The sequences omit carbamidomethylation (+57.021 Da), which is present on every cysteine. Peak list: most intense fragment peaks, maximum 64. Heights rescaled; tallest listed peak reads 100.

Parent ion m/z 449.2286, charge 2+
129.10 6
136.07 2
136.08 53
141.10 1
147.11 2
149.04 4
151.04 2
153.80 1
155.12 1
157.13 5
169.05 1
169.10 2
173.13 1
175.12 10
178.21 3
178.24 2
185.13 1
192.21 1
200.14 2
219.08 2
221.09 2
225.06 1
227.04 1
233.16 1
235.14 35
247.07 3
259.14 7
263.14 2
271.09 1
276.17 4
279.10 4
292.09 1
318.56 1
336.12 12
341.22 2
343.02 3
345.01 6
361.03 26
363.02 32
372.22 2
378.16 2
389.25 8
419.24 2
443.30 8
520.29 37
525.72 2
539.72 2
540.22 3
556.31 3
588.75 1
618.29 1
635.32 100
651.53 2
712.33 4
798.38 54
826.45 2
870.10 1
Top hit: VYDMITR
ID confidence: 99%
Competing matches: n/a
Precursor error: +0.1 ppm
Matched intensity: 67%
Bonds covered: 6 of 6
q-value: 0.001
Observed mass: 896.443 Da
Matched peaks:
175.12  y1
276.17  y2
389.25  y3
520.29  y4
635.32  y5
798.38  y6
263.14  b2
378.16  b3
259.14  y2-NH3
372.22  y3-NH3
618.29  y5-NH3
235.14  a2
219.08  internal DM-CO
247.07  internal DM
279.10  internal YD
136.08  Imm-Y

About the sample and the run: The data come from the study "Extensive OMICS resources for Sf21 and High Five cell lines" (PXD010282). Species listed for the study: Spodoptera frugiperda and Trichoplusia ni. Enzyme used for proteolysis: trypsin. Fragments with a clear isotope pattern were recalculated as singly charged ions.